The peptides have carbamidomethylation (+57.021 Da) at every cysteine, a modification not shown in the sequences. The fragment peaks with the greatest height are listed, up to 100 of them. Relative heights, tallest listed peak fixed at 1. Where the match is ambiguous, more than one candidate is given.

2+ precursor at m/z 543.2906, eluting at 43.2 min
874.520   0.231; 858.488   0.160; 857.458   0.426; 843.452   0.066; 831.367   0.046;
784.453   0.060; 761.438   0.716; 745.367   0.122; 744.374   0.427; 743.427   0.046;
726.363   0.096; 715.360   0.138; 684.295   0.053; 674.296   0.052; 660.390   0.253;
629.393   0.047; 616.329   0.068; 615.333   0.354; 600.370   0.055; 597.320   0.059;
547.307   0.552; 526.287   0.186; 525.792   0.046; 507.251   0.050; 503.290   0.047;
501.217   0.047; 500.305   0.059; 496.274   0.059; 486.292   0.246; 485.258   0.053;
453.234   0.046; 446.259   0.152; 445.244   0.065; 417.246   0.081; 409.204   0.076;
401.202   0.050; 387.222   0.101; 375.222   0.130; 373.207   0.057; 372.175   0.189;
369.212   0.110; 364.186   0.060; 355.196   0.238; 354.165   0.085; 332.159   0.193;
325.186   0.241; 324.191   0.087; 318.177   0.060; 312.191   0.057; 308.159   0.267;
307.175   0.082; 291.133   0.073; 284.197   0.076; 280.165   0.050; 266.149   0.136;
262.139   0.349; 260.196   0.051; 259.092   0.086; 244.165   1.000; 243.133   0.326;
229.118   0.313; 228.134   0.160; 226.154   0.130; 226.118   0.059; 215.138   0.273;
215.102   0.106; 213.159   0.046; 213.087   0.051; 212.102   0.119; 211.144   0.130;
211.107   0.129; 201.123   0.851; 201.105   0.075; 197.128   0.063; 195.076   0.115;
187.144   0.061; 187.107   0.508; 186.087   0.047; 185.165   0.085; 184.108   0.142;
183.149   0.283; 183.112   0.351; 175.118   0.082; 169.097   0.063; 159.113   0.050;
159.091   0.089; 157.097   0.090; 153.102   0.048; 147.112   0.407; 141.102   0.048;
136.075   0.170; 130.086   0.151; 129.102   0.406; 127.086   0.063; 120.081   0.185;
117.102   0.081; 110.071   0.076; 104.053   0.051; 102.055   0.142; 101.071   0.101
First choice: EVLEELEPK, 99%
Mods: none | Molecular formula: C48H80N10O18 | Error: +1.3 ppm | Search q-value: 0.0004 | Protein: MAGUK p55 subfamily member 6-like isoform X1 (LOC116295784, A0A6P8HW41) | Residues: 77-85 | Observed mass: 1084.567 Da | Stretches of unproven order: E1-V2
Matched peaks: 147.112: y1, 244.165: y2, 373.207: y3, 486.292: y4, 615.333: y5, 744.374: y6, 857.458: y7, 229.118: b2, 129.102: y1-H2O, 130.086: y1-NH3, 226.154: y2-H2O, 355.196: y3-H2O, 597.320: y5-H2O, 726.363: y6-H2O, 211.107: b2-H2O, 324.191: b3-H2O, 453.234: b4-H2O, 102.055: a1, 201.123: a2, 354.165: LEE-H2O internal, 372.175: LEE internal, 485.258: LEEL internal, 501.217: EELE internal
Looks chimeric with: NPITLTAIDK [z=2] - 212.102: b2, 262.139: y2, 325.186: b3, 375.222: y3, 446.259: y4, 547.307: y5, 660.390: y6, 761.438: y7, 874.520: y8

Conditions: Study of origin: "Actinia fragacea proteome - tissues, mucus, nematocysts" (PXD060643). Source species: Actinia fragacea. Digested with trypsin. Data were collected on Q Exactive HF.